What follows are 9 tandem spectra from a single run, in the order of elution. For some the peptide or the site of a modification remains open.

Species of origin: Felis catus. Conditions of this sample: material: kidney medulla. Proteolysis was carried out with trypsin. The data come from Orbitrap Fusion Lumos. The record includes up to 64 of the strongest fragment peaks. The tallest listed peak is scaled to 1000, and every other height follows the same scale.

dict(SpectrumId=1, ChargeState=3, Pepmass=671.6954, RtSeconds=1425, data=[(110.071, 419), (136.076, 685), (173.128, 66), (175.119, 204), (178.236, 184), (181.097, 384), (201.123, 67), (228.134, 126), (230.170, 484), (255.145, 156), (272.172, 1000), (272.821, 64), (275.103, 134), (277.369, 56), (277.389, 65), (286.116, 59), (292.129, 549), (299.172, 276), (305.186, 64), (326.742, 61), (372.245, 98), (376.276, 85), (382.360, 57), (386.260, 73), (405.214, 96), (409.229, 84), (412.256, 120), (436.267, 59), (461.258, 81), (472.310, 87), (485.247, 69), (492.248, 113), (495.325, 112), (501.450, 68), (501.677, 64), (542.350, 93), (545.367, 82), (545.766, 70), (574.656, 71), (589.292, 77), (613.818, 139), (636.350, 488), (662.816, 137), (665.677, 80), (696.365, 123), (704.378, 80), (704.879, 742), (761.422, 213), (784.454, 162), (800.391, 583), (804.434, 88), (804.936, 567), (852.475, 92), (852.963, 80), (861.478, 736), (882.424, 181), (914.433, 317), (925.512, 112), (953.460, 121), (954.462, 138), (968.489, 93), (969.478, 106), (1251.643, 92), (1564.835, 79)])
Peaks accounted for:
175.119  y1
272.172  y2
589.292  y5
800.391  y7
914.433  y8
636.350  y9(2+)
704.879  y10(2+)
761.422  y11(2+)
804.936  y12(2+)
861.478  y13(2+)
574.656  y13(3+)
925.512  y14(2+)
292.129  b2
405.214  b3
492.248  b4
255.145  y2-NH3
696.365  y10-NH3(2+)
852.475  y13-H2O(2+)
852.963  y13-NH3(2+)
275.103  b2-NH3
704.378  b10-NH3(2+)
173.128  int(LS-CO)
201.123  int(LS)
472.310  int(K[+229.1629]N)
495.325  int(HK[+229.1629])
110.071  immonium H
136.076  immonium Y
230.170  cleaved tag
Rank 1: YQLSIHK[+229.1629]NPNTSEPR
Probability correct: 99%
Runners-up: nothing close
Calculated monoisotopic mass: 2012.0642 Da
Precursor mass error: +0.1 ppm
Matched intensity: 69%
Backbone bonds with an ion: 11 of 14
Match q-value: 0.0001

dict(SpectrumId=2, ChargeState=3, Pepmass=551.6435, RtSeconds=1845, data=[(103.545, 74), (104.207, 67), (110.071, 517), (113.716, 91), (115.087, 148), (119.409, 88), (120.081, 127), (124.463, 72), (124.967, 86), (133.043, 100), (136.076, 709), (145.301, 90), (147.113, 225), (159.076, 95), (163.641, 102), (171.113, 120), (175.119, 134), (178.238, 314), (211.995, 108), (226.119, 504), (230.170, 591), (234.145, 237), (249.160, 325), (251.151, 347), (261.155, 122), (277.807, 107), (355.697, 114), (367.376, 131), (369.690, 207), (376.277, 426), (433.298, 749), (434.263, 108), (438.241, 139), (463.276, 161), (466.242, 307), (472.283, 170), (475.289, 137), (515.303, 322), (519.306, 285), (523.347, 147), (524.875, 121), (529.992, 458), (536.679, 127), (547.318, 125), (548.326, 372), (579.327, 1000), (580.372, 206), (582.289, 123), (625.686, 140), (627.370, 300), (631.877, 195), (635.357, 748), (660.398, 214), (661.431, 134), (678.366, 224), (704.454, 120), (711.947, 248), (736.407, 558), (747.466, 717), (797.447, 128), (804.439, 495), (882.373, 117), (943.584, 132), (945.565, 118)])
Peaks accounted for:
376.277  y1
433.298  y2
548.326  y3
635.357  y4
736.407  y5
251.151  b2
466.242  b4
579.327  b5
804.439  b7
110.071  immonium H
230.170  cleaved tag
Rank 1: IHSQIPQITSDGK[+229.1629]
Probability correct: 99%
Runners-up: nothing close
Calculated monoisotopic mass: 1651.9096 Da
Precursor mass error: -0.6 ppm
Matched intensity: 38%
Backbone bonds with an ion: 9 of 12
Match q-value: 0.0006

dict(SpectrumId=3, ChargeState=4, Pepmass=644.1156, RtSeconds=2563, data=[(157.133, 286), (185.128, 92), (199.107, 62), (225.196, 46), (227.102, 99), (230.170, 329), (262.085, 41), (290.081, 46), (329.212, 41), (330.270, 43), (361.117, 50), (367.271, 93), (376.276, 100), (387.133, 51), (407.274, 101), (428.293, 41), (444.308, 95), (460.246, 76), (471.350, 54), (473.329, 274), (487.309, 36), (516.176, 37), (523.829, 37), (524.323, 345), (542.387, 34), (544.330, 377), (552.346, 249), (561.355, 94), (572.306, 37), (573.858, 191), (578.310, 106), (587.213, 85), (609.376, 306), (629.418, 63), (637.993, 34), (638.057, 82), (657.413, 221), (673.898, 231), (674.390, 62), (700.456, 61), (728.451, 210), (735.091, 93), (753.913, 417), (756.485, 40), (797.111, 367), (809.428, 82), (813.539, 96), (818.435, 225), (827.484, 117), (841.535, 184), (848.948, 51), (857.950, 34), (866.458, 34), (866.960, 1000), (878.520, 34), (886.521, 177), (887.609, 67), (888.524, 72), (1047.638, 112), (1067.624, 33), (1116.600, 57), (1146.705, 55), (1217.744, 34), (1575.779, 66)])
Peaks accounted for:
376.276  y1
473.329  y2
887.609  y4
444.308  y4(2+)
1047.638  y5
524.323  y5(2+)
1146.705  y6
573.858  y6(2+)
1217.744  y7
609.376  y7(2+)
673.898  y8(2+)
753.913  y9(2+)
818.435  y10(2+)
866.960  y11(2+)
578.310  y11(3+)
735.091  y13(3+)
797.111  y15(3+)
185.128  b2
728.451  b5
841.535  b6
1067.624  b8
809.428  y10-H2O(2+)
857.950  y11-H2O(2+)
157.133  a2
700.456  a5
813.539  a6
199.107  int(PE-CO)
227.102  int(PE)
262.085  int(EC[+57.0215]-CO)
290.081  int(EC[+57.0215])
361.117  int(C[+57.0215]EA)
387.133  int(PEC[+57.0215])
471.350  int(K[+229.1629]L)
487.309  int(EK[+229.1629])
516.176  int(PEC[+57.0215]E)
544.330  int(GEK[+229.1629])
587.213  int(PEC[+57.0215]EA)
657.413  int(IGEK[+229.1629])
674.390  int(VC[+57.0215]GK[+229.1629])
230.170  cleaved tag
Rank 1: AIGEK[+229.1629]LPEC[+57.0215]EAVC[+57.0215]GK[+229.1629]PK[+229.1629]
Probability correct: 99%
Runners-up: nothing close
Calculated monoisotopic mass: 2572.4326 Da
Precursor mass error: +0.3 ppm
Matched intensity: 79%
Backbone bonds with an ion: 13 of 16
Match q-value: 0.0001

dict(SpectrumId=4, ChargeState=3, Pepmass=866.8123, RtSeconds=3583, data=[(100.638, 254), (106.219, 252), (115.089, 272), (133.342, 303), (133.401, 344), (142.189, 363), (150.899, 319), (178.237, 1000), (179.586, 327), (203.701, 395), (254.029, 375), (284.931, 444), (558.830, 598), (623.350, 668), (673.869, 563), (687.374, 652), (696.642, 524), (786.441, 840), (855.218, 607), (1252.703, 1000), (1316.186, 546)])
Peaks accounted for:
687.374  y7
786.441  y8
1252.703  y12
558.830  b6(2+)
623.350  b7(2+)
673.869  b8(2+)
Rank 1: [+229.1629]-K[+229.1629]AN[+0.9840]NTQETPQQLVPSVASAR
Probability correct: 45%
Runners-up: [+229.1629]-K[+229.1629]ANN[+0.9840]TQETPQQLVPSVASAR (30%); [+229.1629]-K[+229.1629]ANNTQ[+0.9840]ETPQQLVPSVASAR (10%)

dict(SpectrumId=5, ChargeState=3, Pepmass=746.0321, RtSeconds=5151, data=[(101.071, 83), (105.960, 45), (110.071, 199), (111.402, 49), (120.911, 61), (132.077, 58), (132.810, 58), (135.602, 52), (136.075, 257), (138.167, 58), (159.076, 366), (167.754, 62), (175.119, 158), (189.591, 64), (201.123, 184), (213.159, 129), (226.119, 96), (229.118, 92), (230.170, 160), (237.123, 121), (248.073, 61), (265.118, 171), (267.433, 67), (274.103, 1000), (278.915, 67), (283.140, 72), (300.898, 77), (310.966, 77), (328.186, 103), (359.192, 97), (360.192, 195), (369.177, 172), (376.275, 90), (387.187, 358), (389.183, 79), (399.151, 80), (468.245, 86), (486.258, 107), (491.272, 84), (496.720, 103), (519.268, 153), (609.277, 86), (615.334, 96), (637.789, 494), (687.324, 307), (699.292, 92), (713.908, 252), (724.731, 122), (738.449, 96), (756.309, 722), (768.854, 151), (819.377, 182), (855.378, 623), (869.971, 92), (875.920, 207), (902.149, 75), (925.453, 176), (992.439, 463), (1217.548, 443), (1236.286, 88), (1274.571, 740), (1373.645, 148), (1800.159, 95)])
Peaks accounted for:
175.119  y1
699.292  y5
756.309  y6
855.378  y7
992.439  y8
496.720  y8(2+)
1217.548  y10
609.277  y10(2+)
1274.571  y11
637.789  y11(2+)
1373.645  y12
687.324  y12(2+)
768.854  y13(2+)
819.377  y14(2+)
875.920  y15(2+)
925.453  y16(2+)
159.076  b2
274.103  b3
387.187  b4
486.258  b5
369.177  b4-H2O
468.245  b5-H2O
359.192  a4
201.123  int(DL-CO)
213.159  int(LV)
226.119  int(PQ)
229.118  int(DL)
237.123  int(TY-CO)
265.118  int(TY)
283.140  int(GPQ)
328.186  int(DLV)
519.268  int(PQHVG)
101.071  immonium Q
110.071  immonium H
136.075  immonium Y
Rank 1: SADLVLTYVGPQHVGNYSC[+57.0215]R
Probability correct: 99%
Runners-up: nothing close
Calculated monoisotopic mass: 2235.0743 Da
Precursor mass error: +0.1 ppm
Matched intensity: 78%
Backbone bonds with an ion: 14 of 19
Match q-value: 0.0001

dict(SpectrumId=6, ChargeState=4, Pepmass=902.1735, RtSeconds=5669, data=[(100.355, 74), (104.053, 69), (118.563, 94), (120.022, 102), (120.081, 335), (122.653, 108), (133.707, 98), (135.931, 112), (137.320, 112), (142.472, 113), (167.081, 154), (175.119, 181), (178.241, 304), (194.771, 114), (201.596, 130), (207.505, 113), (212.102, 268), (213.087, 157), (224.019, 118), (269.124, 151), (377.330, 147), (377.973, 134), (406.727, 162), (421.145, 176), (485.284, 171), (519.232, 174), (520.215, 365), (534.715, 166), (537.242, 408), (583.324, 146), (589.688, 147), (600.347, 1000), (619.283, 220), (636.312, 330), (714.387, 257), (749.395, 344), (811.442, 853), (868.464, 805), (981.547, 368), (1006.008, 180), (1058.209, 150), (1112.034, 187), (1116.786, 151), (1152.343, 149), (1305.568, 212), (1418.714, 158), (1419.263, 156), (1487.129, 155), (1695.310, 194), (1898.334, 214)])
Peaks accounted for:
175.119  y1
600.347  y5
714.387  y6
811.442  y7
868.464  y8
981.547  y9
537.242  b5
269.124  b5(2+)
636.312  b6
749.395  b7
485.284  y4-H2O
583.324  y5-NH3
421.145  b4-NH3
519.232  b5-H2O
520.215  b5-NH3
619.283  b6-NH3
212.102  int(PN)
213.087  int(DP)
104.053  immonium M
120.081  immonium F
Rank 1: QDHGVVISGPSEDPDM[+15.9949]AGGHGPYSFALGPNPTVQR
Probability correct: 80%
Runners-up: nothing close

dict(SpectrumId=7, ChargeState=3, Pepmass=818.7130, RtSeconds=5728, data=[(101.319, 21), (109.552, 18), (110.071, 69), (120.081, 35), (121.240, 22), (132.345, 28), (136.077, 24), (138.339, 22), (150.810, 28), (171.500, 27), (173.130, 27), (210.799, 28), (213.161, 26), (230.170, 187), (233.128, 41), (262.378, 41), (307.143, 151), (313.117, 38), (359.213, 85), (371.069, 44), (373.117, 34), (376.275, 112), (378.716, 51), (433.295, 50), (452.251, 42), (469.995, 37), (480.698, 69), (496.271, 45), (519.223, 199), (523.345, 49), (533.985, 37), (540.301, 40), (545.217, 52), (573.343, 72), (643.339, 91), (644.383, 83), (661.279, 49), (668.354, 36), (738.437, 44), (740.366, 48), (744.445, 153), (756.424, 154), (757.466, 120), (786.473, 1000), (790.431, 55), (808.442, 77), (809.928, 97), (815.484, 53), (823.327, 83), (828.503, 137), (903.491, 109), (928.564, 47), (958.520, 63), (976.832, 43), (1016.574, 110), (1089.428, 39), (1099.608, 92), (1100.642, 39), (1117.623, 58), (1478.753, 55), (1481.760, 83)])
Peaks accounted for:
376.275  y1
523.345  y2
738.437  y5
958.520  y7
823.327  b5
480.698  b6(2+)
1089.428  b7
545.217  b7(2+)
110.071  immonium H
120.081  immonium F
136.077  immonium Y
230.170  cleaved tag
Rank 1: [+229.1629]-C[+57.0215]AC[+57.0215]SN[+0.9840]HEPYFGYSGAFK[+229.1629]
Probability correct: 85%
Runners-up: nothing close
Calculated monoisotopic mass: 2453.1186 Da
Precursor mass error: -0.6 ppm
Matched intensity: 17%
Backbone bonds with an ion: 7 of 16
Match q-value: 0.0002

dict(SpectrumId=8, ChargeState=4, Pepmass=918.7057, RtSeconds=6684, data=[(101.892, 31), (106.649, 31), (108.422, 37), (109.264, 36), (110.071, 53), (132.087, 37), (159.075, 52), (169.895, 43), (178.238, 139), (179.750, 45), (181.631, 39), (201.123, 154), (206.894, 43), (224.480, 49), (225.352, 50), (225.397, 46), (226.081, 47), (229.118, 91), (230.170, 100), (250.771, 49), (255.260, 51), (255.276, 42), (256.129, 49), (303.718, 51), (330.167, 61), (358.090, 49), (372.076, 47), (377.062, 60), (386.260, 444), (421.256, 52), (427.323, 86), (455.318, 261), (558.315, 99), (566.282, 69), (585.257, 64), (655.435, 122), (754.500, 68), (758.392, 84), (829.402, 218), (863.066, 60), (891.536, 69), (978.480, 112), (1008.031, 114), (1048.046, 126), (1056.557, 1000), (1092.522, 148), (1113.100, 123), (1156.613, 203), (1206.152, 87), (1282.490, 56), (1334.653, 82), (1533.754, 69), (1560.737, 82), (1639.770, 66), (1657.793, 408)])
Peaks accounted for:
566.282  y4
1560.737  y13
1657.793  y14
829.402  y14(2+)
891.536  b5
1639.770  y14-H2O
230.170  cleaved tag
Rank 1: [+229.1629]-VRRSYNSIFTTSN[+0.9840]EEPDPDPVQELTYDLR
Probability correct: 20%
Runners-up: [+229.1629]-VRRSYN[+0.9840]SIFTTSNEEPDPDPVQELTYDLR (20%)

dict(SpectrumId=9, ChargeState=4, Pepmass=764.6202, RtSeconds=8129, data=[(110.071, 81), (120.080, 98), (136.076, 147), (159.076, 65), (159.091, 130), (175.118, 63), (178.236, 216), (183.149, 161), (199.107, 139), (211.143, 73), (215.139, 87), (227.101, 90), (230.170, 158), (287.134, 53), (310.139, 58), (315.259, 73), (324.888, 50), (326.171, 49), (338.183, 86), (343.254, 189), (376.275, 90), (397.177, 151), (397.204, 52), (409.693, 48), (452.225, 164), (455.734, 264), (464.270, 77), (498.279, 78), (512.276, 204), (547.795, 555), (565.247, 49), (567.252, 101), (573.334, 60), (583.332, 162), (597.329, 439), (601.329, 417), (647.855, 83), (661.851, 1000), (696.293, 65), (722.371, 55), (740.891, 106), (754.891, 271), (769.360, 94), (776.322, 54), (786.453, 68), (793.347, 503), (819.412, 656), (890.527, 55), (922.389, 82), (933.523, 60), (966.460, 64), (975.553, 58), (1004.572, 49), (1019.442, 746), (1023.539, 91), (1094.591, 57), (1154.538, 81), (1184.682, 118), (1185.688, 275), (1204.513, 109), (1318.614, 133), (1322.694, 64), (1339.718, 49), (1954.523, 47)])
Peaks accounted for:
175.118  y1
338.183  y2
452.225  y3
567.252  y4
696.293  y5
793.347  y6
397.177  y6(2+)
922.389  y7
1019.442  y8
1204.513  y10
464.270  b2
601.329  b3
455.734  b6(2+)
1023.539  b7
512.276  b7(2+)
1094.591  b8
547.795  b8(2+)
597.329  b9(2+)
1322.694  b10
661.851  b10(2+)
754.891  b11(2+)
819.412  b12(2+)
776.322  y6-NH3
565.247  y9-H2O(2+)
573.334  a3
159.076  int(TG)
199.107  int(PE-CO)
215.139  int(IT)
227.101  int(PE)
287.134  int(TGQ)
310.139  int(PPD)
326.171  int(PDI)
110.071  immonium H
120.080  immonium F
136.076  immonium Y
159.091  immonium W
230.170  cleaved tag
Rank 1: [+229.1629]-SFHPPDIAVEWEITGQPEPEN[+0.9840]NYR
Probability correct: 98%
Runners-up: nothing close
Calculated monoisotopic mass: 3054.4562 Da
Precursor mass error: -1.5 ppm
Matched intensity: 74%
Backbone bonds with an ion: 18 of 23
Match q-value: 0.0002